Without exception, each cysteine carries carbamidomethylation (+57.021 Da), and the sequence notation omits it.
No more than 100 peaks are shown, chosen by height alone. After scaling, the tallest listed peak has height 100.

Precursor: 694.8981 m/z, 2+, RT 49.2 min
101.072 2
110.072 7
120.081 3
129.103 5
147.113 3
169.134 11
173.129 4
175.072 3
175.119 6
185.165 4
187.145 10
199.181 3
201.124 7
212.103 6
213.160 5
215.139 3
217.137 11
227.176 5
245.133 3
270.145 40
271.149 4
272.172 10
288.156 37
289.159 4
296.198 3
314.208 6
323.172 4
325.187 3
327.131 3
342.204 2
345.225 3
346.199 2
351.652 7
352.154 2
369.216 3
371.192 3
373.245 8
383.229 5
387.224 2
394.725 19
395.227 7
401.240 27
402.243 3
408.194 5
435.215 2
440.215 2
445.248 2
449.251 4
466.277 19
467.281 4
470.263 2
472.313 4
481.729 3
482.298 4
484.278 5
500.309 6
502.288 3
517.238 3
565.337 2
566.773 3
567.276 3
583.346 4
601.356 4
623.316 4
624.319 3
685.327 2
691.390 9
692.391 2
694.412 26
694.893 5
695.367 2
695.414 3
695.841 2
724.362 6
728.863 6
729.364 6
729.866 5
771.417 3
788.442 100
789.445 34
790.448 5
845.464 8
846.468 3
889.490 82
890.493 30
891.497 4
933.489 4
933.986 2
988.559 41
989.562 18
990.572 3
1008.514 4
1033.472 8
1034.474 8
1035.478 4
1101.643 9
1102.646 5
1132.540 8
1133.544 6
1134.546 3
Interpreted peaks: {"175.12": "y1", "272.17": "y2", "466.28": "y4", "691.39": "y6", "346.20": "y6(2+)", "788.44": "y7", "394.73": "y7(2+)", "889.49": "y8", "445.25": "y8(2+)", "988.56": "y9", "1101.64": "y10", "175.07": "b2", "288.16": "b3", "401.24": "b4", "500.31": "b5", "601.36": "b6", "449.25": "y4-17", "771.42": "y7-17", "270.15": "b3-18", "383.23": "b4-18", "482.30": "b5-18", "583.35": "b6-18", "373.25": "a4", "472.31": "a5", "173.13": "internal SL-28", "185.17": "internal LV-28", "199.18": "internal LL-28", "201.12": "internal SL", "213.16": "internal LV", "227.18": "internal LL", "296.20": "internal SLL-18", "314.21": "internal SLL", "323.17": "internal PPQ", "395.23": "internal VTPP", "101.07": "immonium Q", "271.15": "b3-18 isotope", "289.16": "b3 isotope", "402.24": "b4 isotope", "467.28": "y4 isotope", "692.39": "y6 isotope", "789.45": "y7 isotope", "790.45": "y7 2nd isotope", "890.49": "y8 isotope", "891.50": "y8 2nd isotope", "989.56": "y9 isotope", "990.57": "y9 2nd isotope", "1102.65": "y10 isotope"}
Candidates: {"SSLLVTPPQPPPR": 0.99}
Error: -0.5 ppm; From protein: Disabled homolog 2 (DAB2, P98082); Neutral mass: 1387.782 Da; Stretches of unproven order: P8-Q9

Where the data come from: The biological material was derived from Homo sapiens. Sample details: material: kidney tissue; method: LC-MS/MS, Q Exactive HF. Precursors were fragmented using HCD.